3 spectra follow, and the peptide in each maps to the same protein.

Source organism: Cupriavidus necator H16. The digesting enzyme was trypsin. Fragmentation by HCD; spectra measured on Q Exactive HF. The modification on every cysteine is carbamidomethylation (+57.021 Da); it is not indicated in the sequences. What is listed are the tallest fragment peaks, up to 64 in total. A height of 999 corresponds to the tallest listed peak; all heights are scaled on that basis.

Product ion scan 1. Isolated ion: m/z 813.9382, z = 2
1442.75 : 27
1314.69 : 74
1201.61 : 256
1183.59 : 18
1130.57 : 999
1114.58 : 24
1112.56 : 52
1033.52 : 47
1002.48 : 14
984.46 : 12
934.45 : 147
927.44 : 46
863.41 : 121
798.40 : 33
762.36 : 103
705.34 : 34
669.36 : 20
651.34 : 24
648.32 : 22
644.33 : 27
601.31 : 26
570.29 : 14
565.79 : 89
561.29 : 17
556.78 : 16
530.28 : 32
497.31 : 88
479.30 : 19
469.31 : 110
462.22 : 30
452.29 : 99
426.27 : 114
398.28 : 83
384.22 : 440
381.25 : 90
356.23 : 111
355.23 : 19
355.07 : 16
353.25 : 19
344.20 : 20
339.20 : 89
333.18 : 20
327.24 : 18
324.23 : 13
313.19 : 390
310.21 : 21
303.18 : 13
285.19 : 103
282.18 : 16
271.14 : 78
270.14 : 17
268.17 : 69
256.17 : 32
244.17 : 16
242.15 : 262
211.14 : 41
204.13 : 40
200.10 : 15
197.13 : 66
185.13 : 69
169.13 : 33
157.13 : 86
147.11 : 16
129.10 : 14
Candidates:
#1 AIGALAPVATGGSVEEGK, 0.99
Marked peaks: 129.10 [y1-H2O], 147.11 [y1], 157.13 [a2], 169.13 [PV-CO internal], 185.13 [b2], 197.13 [PV internal], 204.13 [y2], 242.15 [b3], 256.17 [ALA internal], 268.17 [APV internal], 282.18 [LAP internal], 285.19 [a4], 313.19 [b4], 333.18 [y3], 339.20 [APVA internal], 355.23 [IGAL internal], 381.25 [LAPV internal], 398.28 [a5], 426.27 [b5], 462.22 [y4], 469.31 [a6], 479.30 [b6-H2O], 497.31 [b6], 556.78 [y12-H2O²⁺], 561.29 [y5], 565.79 [y12²⁺], 601.31 [y13²⁺], 648.32 [y6], 705.34 [y7], 762.36 [y8], 863.41 [y9], 934.45 [y10], 1033.52 [y11], 1112.56 [y12-H2O], 1130.57 [y12], 1183.59 [y13-H2O], 1201.61 [y13], 1314.69 [y14], 1442.75 [y16]

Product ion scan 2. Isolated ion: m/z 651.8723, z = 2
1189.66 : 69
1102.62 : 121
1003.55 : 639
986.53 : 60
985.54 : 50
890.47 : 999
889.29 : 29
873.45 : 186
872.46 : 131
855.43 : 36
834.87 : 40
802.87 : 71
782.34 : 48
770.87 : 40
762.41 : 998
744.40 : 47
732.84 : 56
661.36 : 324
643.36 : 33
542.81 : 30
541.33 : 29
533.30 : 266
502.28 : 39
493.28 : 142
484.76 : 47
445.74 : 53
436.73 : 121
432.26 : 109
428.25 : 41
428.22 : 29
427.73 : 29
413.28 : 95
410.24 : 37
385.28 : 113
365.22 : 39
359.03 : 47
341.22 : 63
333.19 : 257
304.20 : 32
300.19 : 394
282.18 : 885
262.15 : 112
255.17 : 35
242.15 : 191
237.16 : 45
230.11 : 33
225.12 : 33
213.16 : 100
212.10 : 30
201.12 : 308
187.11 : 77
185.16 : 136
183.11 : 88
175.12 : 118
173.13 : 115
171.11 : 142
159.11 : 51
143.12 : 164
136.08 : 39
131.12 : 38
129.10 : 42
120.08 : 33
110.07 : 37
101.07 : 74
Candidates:
#1 LSVLQTQTVASR, 0.99
Marked peaks: 101.07 [imm. Q], 143.12 [VA-CO internal], 159.11 [SV-CO internal], 171.11 [VA internal], 173.13 [a2], 175.12 [y1], 183.11 [b2-H2O], 185.16 [VL-CO internal], 187.11 [SV internal], 201.12 [b2], 212.10 [QT-H2O internal], 213.16 [VL internal], 230.11 [QT internal], 242.15 [LQ internal], 262.15 [y2], 282.18 [b3-H2O], 300.19 [b3], 333.19 [y3], 341.22 [VLQ internal], 385.28 [a4], 413.28 [b4], 428.25 [SVLQ internal], 432.26 [y4], 436.73 [y8-H2O²⁺], 445.74 [y8²⁺], 493.28 [y9-H2O²⁺], 502.28 [y9²⁺], 533.30 [y5], 541.33 [b5], 542.81 [y10-H2O²⁺], 643.36 [prec-NH3²⁺], 661.36 [y6], 744.40 [y7-H2O], 762.41 [y7], 872.46 [y8-H2O], 873.45 [y8-NH3], 890.47 [y8], 985.54 [y9-H2O], 986.53 [y9-NH3], 1003.55 [y9], 1102.62 [y10], 1189.66 [y11]

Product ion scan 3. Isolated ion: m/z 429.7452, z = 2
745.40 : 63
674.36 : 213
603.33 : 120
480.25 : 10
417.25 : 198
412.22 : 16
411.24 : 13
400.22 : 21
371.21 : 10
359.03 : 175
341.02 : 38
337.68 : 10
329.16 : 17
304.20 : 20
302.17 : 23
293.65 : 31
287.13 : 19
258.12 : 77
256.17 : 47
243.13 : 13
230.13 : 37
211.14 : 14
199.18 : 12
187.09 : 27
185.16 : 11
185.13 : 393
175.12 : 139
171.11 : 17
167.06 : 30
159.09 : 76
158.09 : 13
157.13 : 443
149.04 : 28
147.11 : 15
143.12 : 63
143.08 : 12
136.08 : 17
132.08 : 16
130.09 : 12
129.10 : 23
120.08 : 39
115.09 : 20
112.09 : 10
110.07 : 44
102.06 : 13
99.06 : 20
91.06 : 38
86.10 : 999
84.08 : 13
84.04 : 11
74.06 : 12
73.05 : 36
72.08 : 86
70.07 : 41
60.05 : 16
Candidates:
#1 LAAWIER, 0.99
Marked peaks: 84.04 [imm. E-H2O], 86.10 [imm. L/I], 102.06 [imm. E], 112.09 [imm. R-NH3], 115.09 [AA-CO internal], 143.08 [AA internal], 157.13 [a2], 158.09 [y1-NH3], 159.09 [imm. W], 175.12 [y1], 185.13 [b2], 230.13 [AW-CO internal], 243.13 [IE internal], 256.17 [b3], 258.12 [AW internal], 287.13 [y2-NH3], 293.65 [y4-NH3²⁺], 302.17 [y4²⁺], 329.16 [AAW internal], 337.68 [y5²⁺], 371.21 [AWI internal], 400.22 [y3-NH3], 417.25 [y3], 603.33 [y4], 674.36 [y5], 745.40 [y6]

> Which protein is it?
Response regulator (H16_A3117, Q0K729).

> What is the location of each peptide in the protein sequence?
AIGALAPVATGGSVEEGK (30-47), LSVLQTQTVASR (146-157), LAAWIER (324-330).

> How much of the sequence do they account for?
37/335 residues (11%).